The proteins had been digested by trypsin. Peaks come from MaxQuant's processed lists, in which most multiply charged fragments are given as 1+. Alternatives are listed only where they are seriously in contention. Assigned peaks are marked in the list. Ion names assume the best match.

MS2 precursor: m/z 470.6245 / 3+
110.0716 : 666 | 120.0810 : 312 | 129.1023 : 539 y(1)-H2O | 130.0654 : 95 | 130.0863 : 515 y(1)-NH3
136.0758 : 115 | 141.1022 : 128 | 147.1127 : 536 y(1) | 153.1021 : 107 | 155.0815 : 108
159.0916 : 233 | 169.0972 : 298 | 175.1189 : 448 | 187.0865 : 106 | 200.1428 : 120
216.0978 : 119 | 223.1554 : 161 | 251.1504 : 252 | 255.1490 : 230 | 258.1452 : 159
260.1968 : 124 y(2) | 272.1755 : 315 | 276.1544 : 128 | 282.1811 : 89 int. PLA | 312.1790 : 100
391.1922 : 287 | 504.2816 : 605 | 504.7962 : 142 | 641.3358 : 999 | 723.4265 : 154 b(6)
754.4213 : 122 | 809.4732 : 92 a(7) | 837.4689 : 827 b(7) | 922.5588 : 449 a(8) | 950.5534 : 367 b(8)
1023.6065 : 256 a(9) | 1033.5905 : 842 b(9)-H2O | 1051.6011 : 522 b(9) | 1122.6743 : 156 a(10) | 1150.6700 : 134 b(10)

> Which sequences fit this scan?
RRPLAENITVLK
Reliability: 0.99

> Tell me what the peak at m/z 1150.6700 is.
What appears at m/z 1150.6700 is b(10), namely the first 10 residues (RRPLAENITV), charge 1+.

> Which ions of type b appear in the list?
b6, b7, b8, b9 and b10.

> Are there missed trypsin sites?
No cut occurred after R1, so the count is 1.